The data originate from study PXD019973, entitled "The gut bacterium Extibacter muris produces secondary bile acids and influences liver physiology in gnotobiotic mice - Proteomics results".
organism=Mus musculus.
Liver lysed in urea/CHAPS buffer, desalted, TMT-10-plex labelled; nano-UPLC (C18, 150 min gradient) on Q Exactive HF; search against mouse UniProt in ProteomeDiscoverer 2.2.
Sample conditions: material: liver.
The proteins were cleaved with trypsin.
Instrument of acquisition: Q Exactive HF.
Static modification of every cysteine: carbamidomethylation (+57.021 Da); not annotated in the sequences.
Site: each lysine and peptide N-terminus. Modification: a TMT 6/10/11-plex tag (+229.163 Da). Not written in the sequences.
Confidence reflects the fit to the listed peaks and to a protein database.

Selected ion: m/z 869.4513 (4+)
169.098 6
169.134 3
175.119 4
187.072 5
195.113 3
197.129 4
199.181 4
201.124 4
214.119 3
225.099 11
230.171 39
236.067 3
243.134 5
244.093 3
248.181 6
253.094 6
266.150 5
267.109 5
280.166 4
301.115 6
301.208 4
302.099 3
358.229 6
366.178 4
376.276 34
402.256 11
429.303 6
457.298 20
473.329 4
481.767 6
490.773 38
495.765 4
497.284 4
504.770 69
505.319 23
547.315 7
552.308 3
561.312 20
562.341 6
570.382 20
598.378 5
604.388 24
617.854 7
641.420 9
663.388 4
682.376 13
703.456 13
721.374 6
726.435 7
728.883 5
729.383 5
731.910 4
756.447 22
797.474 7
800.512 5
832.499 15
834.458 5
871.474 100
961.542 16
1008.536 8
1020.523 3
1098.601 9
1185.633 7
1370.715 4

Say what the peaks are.
376.276  y1
505.319  y2
604.388  y3
703.456  y4
832.499  y5
961.542  y6
1098.601  y7
1185.633  y8
1370.715  y10
301.208  b1
358.229  b2
457.298  b3
570.382  b4
641.420  b5
756.447  b6
871.474  b7
1008.536  b8
504.770  b8^2+
561.312  b9^2+
617.854  b10^2+
682.376  b11^2+
731.910  b12^2+
495.765  b8-18^2+
552.308  b9-18^2+
429.303  a3
187.072  int AD
214.119  int VN
225.099  int SH
243.134  int IE
244.093  int EN
253.094  int DH
267.109  int HE
301.115  int NGE
302.099  int ADD
366.178  int DHL
230.171  intact tag

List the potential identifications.
* AGVLADDHLIEVNGENVENASHEEVVEK, probability 99%
Likely also present: TAPVQAPPAPVTVTETPEPAMPSGVYRPPGAR (4+, m/z 868.46): y1 175.119, b2 402.256, y5 497.284, b4 598.378, b5 726.435, b6 797.474